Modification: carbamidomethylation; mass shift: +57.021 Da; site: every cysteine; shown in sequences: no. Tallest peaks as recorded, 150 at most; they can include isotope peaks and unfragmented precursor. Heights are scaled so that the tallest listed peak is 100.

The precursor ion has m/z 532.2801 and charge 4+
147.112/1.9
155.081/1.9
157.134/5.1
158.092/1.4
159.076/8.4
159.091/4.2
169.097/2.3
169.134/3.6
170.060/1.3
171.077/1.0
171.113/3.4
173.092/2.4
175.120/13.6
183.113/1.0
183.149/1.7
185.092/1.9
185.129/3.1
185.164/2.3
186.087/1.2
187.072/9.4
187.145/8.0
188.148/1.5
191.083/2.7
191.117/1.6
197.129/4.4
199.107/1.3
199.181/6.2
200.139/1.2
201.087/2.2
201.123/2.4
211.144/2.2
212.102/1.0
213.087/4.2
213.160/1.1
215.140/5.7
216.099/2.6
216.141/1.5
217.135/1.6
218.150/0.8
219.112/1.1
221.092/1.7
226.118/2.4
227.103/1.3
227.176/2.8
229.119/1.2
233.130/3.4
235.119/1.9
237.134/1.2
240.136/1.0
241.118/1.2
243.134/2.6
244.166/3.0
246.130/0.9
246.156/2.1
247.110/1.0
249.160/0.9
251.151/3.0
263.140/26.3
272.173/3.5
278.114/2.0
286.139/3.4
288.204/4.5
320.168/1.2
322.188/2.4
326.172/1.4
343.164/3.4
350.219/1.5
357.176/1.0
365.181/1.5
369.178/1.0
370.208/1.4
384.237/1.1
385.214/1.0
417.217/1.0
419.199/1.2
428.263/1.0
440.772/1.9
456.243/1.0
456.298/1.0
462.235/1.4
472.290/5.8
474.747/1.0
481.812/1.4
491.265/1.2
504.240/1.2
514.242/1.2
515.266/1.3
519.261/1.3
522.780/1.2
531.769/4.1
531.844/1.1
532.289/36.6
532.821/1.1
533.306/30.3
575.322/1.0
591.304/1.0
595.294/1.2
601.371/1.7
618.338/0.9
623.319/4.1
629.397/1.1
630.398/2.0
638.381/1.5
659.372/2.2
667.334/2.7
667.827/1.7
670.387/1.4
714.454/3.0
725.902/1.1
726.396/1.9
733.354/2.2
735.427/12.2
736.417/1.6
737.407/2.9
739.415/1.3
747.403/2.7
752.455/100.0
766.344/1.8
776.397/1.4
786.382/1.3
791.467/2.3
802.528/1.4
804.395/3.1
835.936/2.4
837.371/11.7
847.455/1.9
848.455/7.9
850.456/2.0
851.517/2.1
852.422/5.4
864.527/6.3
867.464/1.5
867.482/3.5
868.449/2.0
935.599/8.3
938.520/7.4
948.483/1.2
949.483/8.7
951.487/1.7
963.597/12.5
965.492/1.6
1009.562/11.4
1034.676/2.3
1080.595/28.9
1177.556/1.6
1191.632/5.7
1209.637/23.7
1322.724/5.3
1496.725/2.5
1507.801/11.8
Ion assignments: 175.120 y1, 272.173 y2, 752.455 y6, 867.482 y7, 938.520 y8, 1009.562 y9, 1080.595 y10, 1209.637 y11, 1322.724 y12, 725.902 y14^2+, 1507.801 y15, 835.936 y16^2+, 187.072 b2, 286.139 b3, 343.164 b4, 456.243 b5, 733.354 b8, 804.395 b9, 158.092 y1-NH3, 638.381 y5-NH3, 735.427 y6-NH3, 850.456 y7-NH3, 1191.632 y11-H2O, 786.382 b9-H2O, 159.076 a2, 776.397 a9, 157.134 AI-CO internal, 171.113 AV internal, 173.092 EA-CO internal, 185.092 DP-CO internal, 185.129 AI internal, 186.087 GGA internal, 201.087 EA internal, 213.087 DP internal, 215.140 IE-CO internal, 221.092 YG internal, 226.118 PQ internal, 243.134 IE internal, 278.114 YGG internal, 384.237 QVR internal, 216.141 IE-CO internal 13C
Best hit: DAVGLYGGAIEAAADPQVRPR
Probability: 0.99
Other possibilities: -
Modified residues: none
Chemical formula: C92H148N28O30
Explained intensity: 47%
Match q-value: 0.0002
Source protein: 27 kDa antigen Cfp30B (SRIMR7_36310, A0ABY3ZE21)
Location: 192-212
Organism: Streptomyces rimosus

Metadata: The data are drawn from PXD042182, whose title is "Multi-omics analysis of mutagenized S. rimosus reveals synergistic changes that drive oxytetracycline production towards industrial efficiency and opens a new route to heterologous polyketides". Derived from Streptomyces rimosus subsp. rimosus. Recorded for this sample: material: cells. The digestion used trypsin. Spectra were acquired on Q Exactive HF. Processing: isotope clusters collapsed and converted to charge 1; other peaks left as measured.